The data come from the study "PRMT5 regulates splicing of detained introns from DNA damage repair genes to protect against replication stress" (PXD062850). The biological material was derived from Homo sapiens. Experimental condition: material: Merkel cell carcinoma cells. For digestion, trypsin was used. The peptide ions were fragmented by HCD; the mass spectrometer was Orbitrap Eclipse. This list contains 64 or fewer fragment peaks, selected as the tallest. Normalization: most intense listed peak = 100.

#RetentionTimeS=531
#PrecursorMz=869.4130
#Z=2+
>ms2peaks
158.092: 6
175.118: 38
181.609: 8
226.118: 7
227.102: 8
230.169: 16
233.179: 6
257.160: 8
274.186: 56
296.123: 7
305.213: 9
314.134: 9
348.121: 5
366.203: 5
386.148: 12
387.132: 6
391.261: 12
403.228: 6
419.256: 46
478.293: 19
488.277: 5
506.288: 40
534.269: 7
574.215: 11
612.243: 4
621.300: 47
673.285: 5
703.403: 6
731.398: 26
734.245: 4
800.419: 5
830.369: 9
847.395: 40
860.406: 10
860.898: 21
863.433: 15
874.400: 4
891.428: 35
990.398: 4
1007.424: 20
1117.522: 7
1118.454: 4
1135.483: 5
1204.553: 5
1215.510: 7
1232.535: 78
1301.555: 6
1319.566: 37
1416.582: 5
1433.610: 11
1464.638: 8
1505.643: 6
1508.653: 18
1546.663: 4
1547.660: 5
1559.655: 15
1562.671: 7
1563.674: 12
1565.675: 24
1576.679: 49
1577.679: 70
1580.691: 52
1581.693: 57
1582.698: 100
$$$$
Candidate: [+304.2071]-NSPQC[+57.0215]PESMEVR
Conf.: almost certain, 99%
Competing matches: none in contention
Modifications: a TMTpro tag on the N-terminus and carbamidomethylation on C5
Theoretical neutral mass: 1736.8146 Da
Precursor error: -1.8 ppm
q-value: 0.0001
From protein: Lipopolysaccharide-responsive and beige-like anchor protein (LRBA, P50851)
Position in protein: 828-839
Taxon: Homo sapiens
Precursor neutral mass: 1736.811 Da
Stretches of unproven order: P6-E7
Identified fragments: y1 (175.118), y2 (274.186), y3 (403.228), y4 (534.269), y5 (621.300), y7 (847.395), y8 (1007.424), y9 (1135.483), y10 (1232.535), y11 (1319.566), b1 (419.256), b2 (506.288), b4 (731.398), b5 (891.428), b7 (1117.522), b8 (1204.553), b10 (1464.638), y1-NH3 (158.092), y2-NH3 (257.160), y7-NH3 (830.369), y8-NH3 (990.398), y9-NH3 (1118.454), y10-NH3 (1215.510), y11-H2O (1301.555), b2-H2O (488.277), b5-NH3 (874.400), a1 (391.261), a2 (478.293), a4 (703.403), a5 (863.433), prec-H2O²⁺ (860.406), prec-NH3²⁺ (860.898), internal PQ (226.118), internal PE (227.102), internal PES-H2O (296.123), internal PES (314.134), internal ESM (348.121), internal PQC[+57.0215] (386.148), internal C[+57.0215]PE (387.132), internal PESME (574.215), internal PQC[+57.0215]PE (612.243), internal PESMEV (673.285), tag ion (305.213)